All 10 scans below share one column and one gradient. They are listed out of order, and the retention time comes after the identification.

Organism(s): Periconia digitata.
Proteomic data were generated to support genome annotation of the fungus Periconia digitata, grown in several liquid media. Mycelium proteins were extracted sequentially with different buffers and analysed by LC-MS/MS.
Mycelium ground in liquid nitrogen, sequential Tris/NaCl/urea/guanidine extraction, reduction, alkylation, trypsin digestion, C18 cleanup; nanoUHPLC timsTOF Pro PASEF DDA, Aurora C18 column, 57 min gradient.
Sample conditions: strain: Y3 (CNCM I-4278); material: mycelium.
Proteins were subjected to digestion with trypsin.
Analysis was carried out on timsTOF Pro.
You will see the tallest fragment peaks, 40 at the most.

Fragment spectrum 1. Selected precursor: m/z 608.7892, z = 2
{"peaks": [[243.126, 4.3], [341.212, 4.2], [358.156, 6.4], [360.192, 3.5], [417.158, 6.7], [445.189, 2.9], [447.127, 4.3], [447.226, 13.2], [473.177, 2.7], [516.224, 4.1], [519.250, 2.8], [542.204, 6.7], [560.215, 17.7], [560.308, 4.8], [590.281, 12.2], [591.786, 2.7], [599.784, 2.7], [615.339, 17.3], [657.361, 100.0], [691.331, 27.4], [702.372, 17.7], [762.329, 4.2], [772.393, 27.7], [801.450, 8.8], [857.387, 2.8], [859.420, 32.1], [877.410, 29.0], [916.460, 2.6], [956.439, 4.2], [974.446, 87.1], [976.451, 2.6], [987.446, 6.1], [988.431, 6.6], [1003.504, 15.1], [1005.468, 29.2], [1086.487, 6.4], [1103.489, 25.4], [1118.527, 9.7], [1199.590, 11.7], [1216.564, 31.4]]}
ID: LEDSDPLSQGR
Match confidence: 99%
Competing matches: n/a
Fragment annotation: b3 (358.156); y3 (360.192); b4 (445.189); y4 (447.226); b5-H2O (542.204); b5 (560.215); y5 (560.308); prec-H2O++ (599.784); y6 (657.361); y7 (772.393); b8 (857.387); y8 (859.420); y9-H2O (956.439); y9 (974.446); y10 (1103.489); prec (1216.564)
Elution time: 16.5 minutes

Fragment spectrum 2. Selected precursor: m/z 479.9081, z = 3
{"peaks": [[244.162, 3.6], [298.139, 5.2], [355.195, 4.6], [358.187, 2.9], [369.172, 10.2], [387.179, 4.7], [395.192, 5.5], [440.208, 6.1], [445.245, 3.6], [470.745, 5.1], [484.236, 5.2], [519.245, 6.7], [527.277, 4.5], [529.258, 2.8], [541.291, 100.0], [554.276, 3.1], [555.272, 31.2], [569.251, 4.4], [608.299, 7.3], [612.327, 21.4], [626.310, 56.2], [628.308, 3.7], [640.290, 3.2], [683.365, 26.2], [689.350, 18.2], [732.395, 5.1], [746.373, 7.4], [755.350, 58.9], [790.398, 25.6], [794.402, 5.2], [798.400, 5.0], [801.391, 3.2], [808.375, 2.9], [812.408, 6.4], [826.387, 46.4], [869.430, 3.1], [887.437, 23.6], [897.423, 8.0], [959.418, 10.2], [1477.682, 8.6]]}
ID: KEEPAAEAAPAEPK
Match confidence: 99%
Competing matches: n/a
Fragment annotation: y2 (244.162); internal EPA (298.139); y3-H2O (355.195); b3-H2O (369.172); internal PAEP (395.192); b9-H2O++ (440.208); b4 (484.236); a5 (527.277); y5 (541.291); b5 (555.272); b6-H2O (608.299); y6 (612.327); b6 (626.310); y7 (683.365); b7 (755.350); y8-H2O (794.402); b8-H2O (808.375); y8 (812.408); b8 (826.387); a9 (869.430); b9 (897.423)
Elution time: 9.5 minutes

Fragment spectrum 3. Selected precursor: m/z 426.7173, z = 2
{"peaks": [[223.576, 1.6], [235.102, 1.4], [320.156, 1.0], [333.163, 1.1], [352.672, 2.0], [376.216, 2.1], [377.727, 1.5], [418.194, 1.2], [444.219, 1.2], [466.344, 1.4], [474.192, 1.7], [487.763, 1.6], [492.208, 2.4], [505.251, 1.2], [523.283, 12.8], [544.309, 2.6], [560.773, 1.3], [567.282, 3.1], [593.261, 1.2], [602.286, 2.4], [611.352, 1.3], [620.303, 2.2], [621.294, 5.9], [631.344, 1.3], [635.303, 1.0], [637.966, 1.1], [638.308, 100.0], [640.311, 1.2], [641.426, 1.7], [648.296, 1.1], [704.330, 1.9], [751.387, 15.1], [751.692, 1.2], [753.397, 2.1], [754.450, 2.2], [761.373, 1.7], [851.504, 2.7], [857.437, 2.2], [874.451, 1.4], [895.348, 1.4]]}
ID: TIDFAGTK
Match confidence: 85%
Competing matches: n/a
Fragment annotation: y4 (376.216); y5 (523.283); y6-H2O (620.303); y6-NH3 (621.294); y6 (638.308); y7 (751.387)
Elution time: 15.2 minutes

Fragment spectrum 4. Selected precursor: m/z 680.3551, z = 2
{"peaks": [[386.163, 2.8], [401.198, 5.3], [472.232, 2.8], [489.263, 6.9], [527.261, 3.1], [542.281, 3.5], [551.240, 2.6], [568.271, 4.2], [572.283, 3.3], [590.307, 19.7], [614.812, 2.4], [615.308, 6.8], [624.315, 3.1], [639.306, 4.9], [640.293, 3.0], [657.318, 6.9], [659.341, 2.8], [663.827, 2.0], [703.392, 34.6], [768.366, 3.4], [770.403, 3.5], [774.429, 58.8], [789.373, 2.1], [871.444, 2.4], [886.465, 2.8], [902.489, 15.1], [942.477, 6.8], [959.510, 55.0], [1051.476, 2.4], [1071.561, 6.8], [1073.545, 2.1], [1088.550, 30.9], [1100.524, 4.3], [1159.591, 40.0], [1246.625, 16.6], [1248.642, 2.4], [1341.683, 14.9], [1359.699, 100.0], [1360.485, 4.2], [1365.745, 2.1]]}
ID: LSAEGQALTNDLK
Match confidence: 99%
Competing matches: n/a
Fragment annotation: internal AEGQ (386.163); b4 (401.198); y4-NH3 (472.232); y4 (489.263); b6-H2O (568.271); y5 (590.307); y12-H2O++ (614.812); y12-NH3++ (615.308); b7-H2O (639.306); b7-NH3 (640.293); b7 (657.318); y6 (703.392); b8 (770.403); y7 (774.429); b9 (871.444); y8 (902.489); y9-NH3 (942.477); y9 (959.510); y10 (1088.550); b11 (1100.524); y11 (1159.591); y12 (1246.625); prec (1359.699)
Elution time: 21.9 minutes

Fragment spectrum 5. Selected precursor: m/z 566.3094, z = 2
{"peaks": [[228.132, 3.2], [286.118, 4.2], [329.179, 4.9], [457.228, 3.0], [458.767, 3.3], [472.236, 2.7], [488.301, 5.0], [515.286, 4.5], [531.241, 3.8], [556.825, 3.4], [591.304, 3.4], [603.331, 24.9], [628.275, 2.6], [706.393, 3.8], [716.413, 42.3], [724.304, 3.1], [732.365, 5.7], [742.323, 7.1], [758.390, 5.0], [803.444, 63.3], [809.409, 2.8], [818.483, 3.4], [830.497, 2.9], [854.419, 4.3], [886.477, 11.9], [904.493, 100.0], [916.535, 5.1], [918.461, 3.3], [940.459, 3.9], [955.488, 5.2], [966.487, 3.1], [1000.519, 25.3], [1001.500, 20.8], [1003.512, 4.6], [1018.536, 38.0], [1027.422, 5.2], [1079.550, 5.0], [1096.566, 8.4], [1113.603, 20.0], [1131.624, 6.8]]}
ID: LNTSLDDILK
Match confidence: 99%
Competing matches: n/a
Fragment annotation: b2 (228.132); b3 (329.179); internal LDDI (457.228); y4 (488.301); y5 (603.331); y6 (716.413); b7-NH3 (742.323); y7 (803.444); b8-H2O (854.419); y8-H2O (886.477); y8 (904.493); y9-H2O (1000.519); y9-NH3 (1001.500); y9 (1018.536)
Elution time: 31.5 minutes

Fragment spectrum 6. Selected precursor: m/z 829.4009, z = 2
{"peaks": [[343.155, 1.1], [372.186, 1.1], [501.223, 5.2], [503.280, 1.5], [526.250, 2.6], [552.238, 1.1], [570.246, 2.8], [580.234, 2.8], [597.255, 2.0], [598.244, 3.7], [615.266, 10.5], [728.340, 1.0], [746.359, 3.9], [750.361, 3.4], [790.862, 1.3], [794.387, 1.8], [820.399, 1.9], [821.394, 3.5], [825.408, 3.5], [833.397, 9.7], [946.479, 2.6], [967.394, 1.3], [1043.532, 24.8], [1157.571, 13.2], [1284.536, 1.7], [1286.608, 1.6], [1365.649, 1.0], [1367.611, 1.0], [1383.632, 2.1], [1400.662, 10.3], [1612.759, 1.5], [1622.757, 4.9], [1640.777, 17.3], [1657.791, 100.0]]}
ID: ASVNENPLSNEEVQK
Match confidence: 99%
Competing matches: n/a
Fragment annotation: b4 (372.186); b5 (501.223); y4 (503.280); b6-H2O (597.255); b6-NH3 (598.244); b6 (615.266); y6 (746.359); y13++ (750.361); prec-H2O++ (820.399); b8 (825.408); y7 (833.397); y8 (946.479); y9 (1043.532); y10 (1157.571); y11 (1286.608); b13 (1383.632); y12 (1400.662); prec (1657.791)
Elution time: 18.1 minutes

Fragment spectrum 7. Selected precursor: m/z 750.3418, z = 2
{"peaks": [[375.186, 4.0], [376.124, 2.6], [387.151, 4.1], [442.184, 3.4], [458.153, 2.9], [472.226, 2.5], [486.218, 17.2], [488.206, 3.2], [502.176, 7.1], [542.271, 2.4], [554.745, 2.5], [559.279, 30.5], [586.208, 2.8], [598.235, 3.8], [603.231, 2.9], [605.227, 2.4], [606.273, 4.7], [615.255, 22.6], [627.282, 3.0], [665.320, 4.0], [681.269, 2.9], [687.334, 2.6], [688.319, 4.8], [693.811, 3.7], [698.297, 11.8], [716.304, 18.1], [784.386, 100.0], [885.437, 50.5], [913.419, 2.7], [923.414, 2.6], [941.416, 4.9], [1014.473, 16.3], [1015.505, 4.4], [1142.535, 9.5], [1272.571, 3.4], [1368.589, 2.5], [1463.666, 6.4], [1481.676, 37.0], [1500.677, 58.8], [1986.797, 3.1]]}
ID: IDEQETPQPTADR
Match confidence: 99%
Competing matches: n/a
Fragment annotation: internal EQE (387.151); b4 (486.218); internal DEQE (502.176); y5 (559.279); b5-NH3 (598.235); b5 (615.255); y11-H2O++ (627.282); y6 (687.334); y12++ (693.811); b6-H2O (698.297); b6 (716.304); y7 (784.386); y8 (885.437); a8 (913.419); b8-H2O (923.414); b8 (941.416); y9 (1014.473); y10 (1142.535); y12-H2O (1368.589)
Elution time: 12.0 minutes

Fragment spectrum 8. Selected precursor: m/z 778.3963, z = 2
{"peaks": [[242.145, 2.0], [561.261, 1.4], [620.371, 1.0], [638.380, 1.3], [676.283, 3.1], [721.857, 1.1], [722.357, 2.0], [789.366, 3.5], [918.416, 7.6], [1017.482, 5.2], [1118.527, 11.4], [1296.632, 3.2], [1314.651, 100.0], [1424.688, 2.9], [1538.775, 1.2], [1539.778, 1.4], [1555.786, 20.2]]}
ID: IQPVTVELDEEGAR
Match confidence: 99%
Competing matches: n/a
Fragment annotation: y5 (561.261); b6-H2O (620.371); b6 (638.380); y6 (676.283); y13++ (721.857); y7 (789.366); y8 (918.416); y9 (1017.482); y10 (1118.527); y12-H2O (1296.632); y12 (1314.651); y13-H2O (1424.688); prec (1555.786)
Elution time: 27.1 minutes

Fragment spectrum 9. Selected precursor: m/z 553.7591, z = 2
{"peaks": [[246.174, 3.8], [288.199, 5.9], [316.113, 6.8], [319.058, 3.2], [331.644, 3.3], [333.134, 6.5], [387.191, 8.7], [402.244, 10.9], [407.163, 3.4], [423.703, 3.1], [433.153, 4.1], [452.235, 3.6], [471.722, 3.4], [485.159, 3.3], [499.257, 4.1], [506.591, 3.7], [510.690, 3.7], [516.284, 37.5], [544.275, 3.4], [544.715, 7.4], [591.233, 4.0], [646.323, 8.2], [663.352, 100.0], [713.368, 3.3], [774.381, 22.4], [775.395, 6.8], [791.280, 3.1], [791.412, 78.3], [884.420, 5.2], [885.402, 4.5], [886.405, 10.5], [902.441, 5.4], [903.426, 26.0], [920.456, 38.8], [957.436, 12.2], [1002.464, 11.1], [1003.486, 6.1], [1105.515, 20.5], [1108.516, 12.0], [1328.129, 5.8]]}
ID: DAEQFNNLR
Match confidence: 99%
Competing matches: n/a
Fragment annotation: y2 (288.199); b3 (316.113); y3 (402.244); y4-NH3 (499.257); y4 (516.284); b5 (591.233); y5-NH3 (646.323); y5 (663.352); y6-NH3 (774.381); y6 (791.412); y7-H2O (902.441); y7-NH3 (903.426); y7 (920.456)
Elution time: 17.0 minutes

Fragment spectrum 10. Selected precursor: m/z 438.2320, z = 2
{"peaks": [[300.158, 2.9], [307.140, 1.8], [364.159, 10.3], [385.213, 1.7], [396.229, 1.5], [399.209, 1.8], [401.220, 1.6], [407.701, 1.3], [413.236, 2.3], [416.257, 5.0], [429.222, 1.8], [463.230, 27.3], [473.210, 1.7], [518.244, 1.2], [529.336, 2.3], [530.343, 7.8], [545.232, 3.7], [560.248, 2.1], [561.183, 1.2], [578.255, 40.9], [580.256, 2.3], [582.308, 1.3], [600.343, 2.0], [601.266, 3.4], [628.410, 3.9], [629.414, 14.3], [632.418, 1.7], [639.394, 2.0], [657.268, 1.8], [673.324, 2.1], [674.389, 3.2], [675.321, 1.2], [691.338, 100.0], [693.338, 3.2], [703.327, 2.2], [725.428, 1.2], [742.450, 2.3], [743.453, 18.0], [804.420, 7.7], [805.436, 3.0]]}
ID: ALLDVGC[Carbamidomethyl]K
Match confidence: 99%
Competing matches: n/a
Fragment annotation: y2 (307.140); y3 (364.159); b4 (413.236); y4 (463.230); y5-H2O (560.248); y5 (578.255); y6-H2O (673.324); y6 (691.338); y7 (804.420)
Elution time: 19.7 minutes